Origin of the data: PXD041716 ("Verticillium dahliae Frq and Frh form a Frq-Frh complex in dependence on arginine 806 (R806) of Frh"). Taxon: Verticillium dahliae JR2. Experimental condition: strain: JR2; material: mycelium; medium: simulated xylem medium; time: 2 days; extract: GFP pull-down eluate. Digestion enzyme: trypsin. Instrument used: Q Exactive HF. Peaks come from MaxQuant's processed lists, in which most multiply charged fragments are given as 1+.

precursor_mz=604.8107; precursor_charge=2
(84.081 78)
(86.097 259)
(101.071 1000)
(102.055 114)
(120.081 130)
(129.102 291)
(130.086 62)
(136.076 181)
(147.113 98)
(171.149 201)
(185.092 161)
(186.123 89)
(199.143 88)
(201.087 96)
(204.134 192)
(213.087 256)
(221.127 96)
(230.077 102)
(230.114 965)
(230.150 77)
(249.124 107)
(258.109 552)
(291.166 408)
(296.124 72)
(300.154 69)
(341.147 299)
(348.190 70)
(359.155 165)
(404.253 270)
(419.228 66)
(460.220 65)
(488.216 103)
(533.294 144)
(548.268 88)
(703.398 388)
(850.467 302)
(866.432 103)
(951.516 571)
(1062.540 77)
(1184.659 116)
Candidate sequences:
#1 (cam)-AETFVAEISGK - medium
Identified fragments: 84.081 = immonium K-NH3 | 86.097 = immonium L/I | 101.071 = a1 | 102.055 = immonium E | 120.081 = immonium F | 129.102 = y1-H2O | 130.086 = y1-NH3 | 147.113 = y1 | 186.123 = y2-H2O | 201.087 = internal-AE | 204.134 = y2 | 221.127 = internal-TF-CO | 230.114 = a2 | 249.124 = internal-TF | 258.109 = b2 | 291.166 = y3 | 300.154 = internal-VAE | 341.147 = b3-H2O | 348.190 = internal-TFV | 359.155 = b3 | 404.253 = y4 | 419.228 = internal-TFVA | 488.216 = b4-H2O | 533.294 = y5 | 703.398 = y7 | 850.467 = y8 | 951.516 = y9 | 1062.540 = y10-H2O